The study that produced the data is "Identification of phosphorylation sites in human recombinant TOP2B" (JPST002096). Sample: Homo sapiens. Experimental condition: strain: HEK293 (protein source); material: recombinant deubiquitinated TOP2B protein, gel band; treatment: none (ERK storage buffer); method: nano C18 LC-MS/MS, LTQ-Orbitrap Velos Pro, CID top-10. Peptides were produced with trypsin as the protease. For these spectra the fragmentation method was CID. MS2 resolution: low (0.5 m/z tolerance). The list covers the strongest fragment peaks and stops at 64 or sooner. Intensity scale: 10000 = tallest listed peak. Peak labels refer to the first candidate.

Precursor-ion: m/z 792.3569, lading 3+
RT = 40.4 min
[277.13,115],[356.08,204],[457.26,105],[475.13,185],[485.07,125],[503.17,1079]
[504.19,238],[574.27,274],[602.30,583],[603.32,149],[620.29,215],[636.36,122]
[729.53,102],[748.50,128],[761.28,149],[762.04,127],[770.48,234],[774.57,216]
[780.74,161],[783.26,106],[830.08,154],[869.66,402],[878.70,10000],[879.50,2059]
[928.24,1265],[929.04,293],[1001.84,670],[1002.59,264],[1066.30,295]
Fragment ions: y16^2 (878.70), y18^2 (1001.84), y19^2 (1066.30), b5 (620.29), y16-H2O^2 (869.66), b3-H2O (356.08), b4-H2O (503.17), b5-H2O (602.30), y17^2 or y8 (928.24), b4-H2O+i (504.19), b5-H2O+i (603.32)
Assignment: EDEFVPSDGLDKDEYTFSPGK [0.90]
Molecular formula: C105H151N23O40
Precursor mass error: +0.0 ppm
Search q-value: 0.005
Protein: DNA topoisomerase 2-beta (TOP2B, Q02880)
Protein positions: 1407-1427
Species: Homo sapiens
Precursor neutral mass: 2374.049 Da
Residues whose order the peaks leave open: E1-D2, F4-V5, P6-K21